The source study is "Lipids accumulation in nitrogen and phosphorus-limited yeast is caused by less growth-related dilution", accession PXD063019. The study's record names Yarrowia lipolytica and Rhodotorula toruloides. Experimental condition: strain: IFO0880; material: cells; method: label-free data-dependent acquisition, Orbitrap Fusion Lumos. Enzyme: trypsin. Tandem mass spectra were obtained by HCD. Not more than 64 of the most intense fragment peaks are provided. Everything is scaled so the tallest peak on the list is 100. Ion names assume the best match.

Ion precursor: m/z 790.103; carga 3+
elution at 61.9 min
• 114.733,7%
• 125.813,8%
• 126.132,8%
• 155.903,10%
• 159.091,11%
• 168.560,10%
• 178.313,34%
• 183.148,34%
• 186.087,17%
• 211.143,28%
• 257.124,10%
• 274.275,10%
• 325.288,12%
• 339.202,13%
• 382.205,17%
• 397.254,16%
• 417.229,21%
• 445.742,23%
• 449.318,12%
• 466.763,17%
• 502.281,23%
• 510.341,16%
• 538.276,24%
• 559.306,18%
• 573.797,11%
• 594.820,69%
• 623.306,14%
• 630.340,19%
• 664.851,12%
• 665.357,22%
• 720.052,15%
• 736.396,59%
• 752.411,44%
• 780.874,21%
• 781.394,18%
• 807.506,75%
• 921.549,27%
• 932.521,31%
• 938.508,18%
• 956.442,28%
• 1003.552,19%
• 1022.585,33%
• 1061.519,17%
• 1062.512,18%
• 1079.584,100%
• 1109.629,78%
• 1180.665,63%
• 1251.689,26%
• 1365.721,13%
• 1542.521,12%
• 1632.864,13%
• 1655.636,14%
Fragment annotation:
y(3) +HLK 397.254
y(4) +L 510.341
y(7) +PSL 807.506
y(8) +N 921.549
y(9) +T 1022.585
y(10) +S 1109.629
y(11) +A 1180.665
y(12) +A 1251.689
y(19)^2 938.508
y(22)^2 +PNA 1079.584
y(22)^3 720.052
y(23)^3 +P 752.411
b(2) +LP 211.143
b(7) 665.357
b(8) +A 736.396
b(10) +PV 932.521
b(11) +A 1003.552
a(2) 183.148
NA internal 186.087
ANA internal 257.124
AAPV internal 339.202
PVAN internal 382.205
Likeliest peptide: LPPNATAAPVANAASTNPSLLHLK (prob. 0.90) / PLPNATAAPVANAASTNPSLLHLK (prob. 0.10)
Two adjacent residues could be the other way round.
PTMs: none
Share of listed intensity explained: 59%
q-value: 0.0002
Precursor neutral mass: 2367.287 Da